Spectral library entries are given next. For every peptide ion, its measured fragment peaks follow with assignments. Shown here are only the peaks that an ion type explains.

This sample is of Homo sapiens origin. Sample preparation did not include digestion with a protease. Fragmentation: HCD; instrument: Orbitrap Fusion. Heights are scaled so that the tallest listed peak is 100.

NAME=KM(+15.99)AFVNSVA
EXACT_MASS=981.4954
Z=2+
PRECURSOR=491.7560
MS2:
84.081[74] imm(K-NH3)
87.055[17] imm(N)
90.055[8] y1
120.081[18] imm(F)
159.113[14] internal-SV-CO
187.108[10] internal-SV
189.123[20] y2
219.080[8] internal-M(+15.99)A
219.114[6] internal-AF
301.152[6] internal-VNS
366.149[9] internal-M(+15.99)AF
388.692[53] b7-H2O++
397.697[36] b7++
430.244[8] b4-CH4SO
438.226[93] b8-H2O++
447.232[34] b8++
482.751[11] parent-H2O++
483.245[12] parent-NH3++
494.243[26] b4
529.314[10] b5-CH4SO
565.315[7] a5
593.312[36] b5
643.358[6] b6-CH4SO
707.355[23] b6
730.387[11] b7-CH4SO
776.376[76] b7-H2O
794.387[100] b7
//
How sure: 0.99

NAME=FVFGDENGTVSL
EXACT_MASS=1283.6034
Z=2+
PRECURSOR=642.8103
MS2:
120.080[46] imm(F)
132.102[33] y1
187.108[5] internal-VS
201.123[9] y2-H2O
219.134[100] y2
219.149[33] a2
247.144[18] b2
318.202[6] y3
320.124[7] internal-FGD
566.262[4] b5
633.805[7] parent-H2O++
634.305[8] parent-H2O++ isotope
695.303[4] b6
949.408[11] b9-H2O
967.416[12] b9
1038.480[4] y10
1048.475[13] b10-H2O
1066.485[33] b10
1067.488[39] b10 isotope
1135.508[5] b11-H2O
1153.517[7] b11
1154.519[7] b11 isotope
//
How sure: 0.99

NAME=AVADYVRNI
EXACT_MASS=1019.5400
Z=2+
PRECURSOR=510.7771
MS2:
86.096[97] imm(L/I)
136.076[100] imm(Y)
143.118[49] a2
171.113[28] b2
242.150[5] b3
350.135[4] internal-ADY
357.177[3] b4
402.247[6] y3
501.315[9] y4
664.378[18] y5
779.405[15] y6
850.442[52] y7
//
How sure: 0.99

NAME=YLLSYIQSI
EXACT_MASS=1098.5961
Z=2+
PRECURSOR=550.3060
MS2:
84.045[17] imm(Q-NH3)
86.097[100] imm(L/I)
101.071[8] imm(Q)
132.103[23] y1
136.076[46] imm(Y)
201.125[10] y2-H2O
219.135[40] y2
242.151[5] internal-IQ
249.162[21] a2
251.105[5] internal-SY
277.157[22] b2
329.185[9] y3-H2O
346.179[10] internal-LSY-H2O
347.195[10] y3
364.189[6] internal-LSY
390.242[6] b3
459.264[7] b4-H2O
460.280[8] y4
477.274[7] b4
541.304[10] parent-H2O++
541.792[15] parent-NH3++
612.344[5] a5
622.329[9] b5-H2O
640.338[10] b5
710.377[5] y6
735.415[9] b6-H2O
753.424[15] b6
805.450[5] y7-H2O
863.475[5] b7-H2O
881.483[20] b7
950.505[4] b8-H2O
968.517[7] b8
//
How sure: 0.99